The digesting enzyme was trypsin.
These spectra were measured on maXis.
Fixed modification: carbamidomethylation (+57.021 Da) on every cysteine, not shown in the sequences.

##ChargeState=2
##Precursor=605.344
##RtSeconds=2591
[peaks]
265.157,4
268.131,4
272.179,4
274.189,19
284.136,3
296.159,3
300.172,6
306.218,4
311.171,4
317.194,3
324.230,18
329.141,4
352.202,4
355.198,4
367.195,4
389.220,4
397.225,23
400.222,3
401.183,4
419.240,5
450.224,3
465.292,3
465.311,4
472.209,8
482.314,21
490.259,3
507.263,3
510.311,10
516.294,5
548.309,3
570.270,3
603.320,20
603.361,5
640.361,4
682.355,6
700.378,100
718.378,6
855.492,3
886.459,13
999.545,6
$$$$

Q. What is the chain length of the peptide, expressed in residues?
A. Peptide length = 11 residues.

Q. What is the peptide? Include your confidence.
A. LPLWPSAQAAR
Assignment confidence: 99%
Alternatives: -

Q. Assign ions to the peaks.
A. 700.378 (y7), 397.225 (PLW internal), 482.314 (a4), 603.320 (y6), 324.230 (b3), 886.459 (y8), 510.311 (b4), 999.545 (y9), 300.172 (y3-NH3), 516.294 (y5), 306.218 (b3-H2O), 317.194 (y3)

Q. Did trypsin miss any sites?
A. None were missed.

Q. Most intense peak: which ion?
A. At m/z 700.378: y7, corresponding to the last 7 residues (PSAQAAR), charge 1+.

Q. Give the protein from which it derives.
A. fructokinase (LOC123418376, A0A8I6WER7), residues 185 to 195; number of other genes with the same peptide: 3.